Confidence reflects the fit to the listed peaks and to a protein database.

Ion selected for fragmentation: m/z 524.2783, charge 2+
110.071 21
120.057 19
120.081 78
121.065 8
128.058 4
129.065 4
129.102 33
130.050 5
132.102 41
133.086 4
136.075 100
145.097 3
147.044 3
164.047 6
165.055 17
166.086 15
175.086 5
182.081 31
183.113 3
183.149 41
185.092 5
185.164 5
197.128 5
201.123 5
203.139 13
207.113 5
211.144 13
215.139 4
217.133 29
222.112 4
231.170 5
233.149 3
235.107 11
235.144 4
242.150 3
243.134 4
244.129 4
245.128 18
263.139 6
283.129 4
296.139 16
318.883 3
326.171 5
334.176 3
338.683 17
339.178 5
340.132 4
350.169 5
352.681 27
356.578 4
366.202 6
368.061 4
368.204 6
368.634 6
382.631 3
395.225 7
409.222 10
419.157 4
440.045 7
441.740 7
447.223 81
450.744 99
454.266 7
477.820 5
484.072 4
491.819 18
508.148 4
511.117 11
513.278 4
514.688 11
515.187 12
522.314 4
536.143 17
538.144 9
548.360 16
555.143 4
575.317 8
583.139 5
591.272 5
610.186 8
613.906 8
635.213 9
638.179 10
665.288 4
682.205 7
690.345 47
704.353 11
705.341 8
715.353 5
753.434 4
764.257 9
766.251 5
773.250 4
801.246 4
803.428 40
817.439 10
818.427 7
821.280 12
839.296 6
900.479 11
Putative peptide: FPIDKPPSF
Est. probability: 99%
Runners-up: nothing close
Modifications: none
Formula: C52H74N10O13
Theoretical neutral mass: 1046.5437 Da
Precursor error: -1.6 ppm
Bond coverage: 7 of 8
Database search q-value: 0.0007
From protein: Plexin-A3 (PLXNA3, P51805)
Protein positions: 771-779
Fragment ions:
  120.08 immonium F
  166.09 y_1+
  217.13 a_2+
  235.11 y_2-H2O+
  245.13 b_2+
  326.17 int PID
  350.17 y_3+
  441.74 b_8++
  447.22 y_4+
  450.74 y_8++
  454.27 int PIDK
  575.32 y_5+
  690.35 y_6+
  803.43 y_7+
  900.48 y_8+

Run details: The sample was prepared from Homo sapiens. The analysis was done without digesting the sample with a protease. Instrument: Q Exactive; fragmentation: HCD.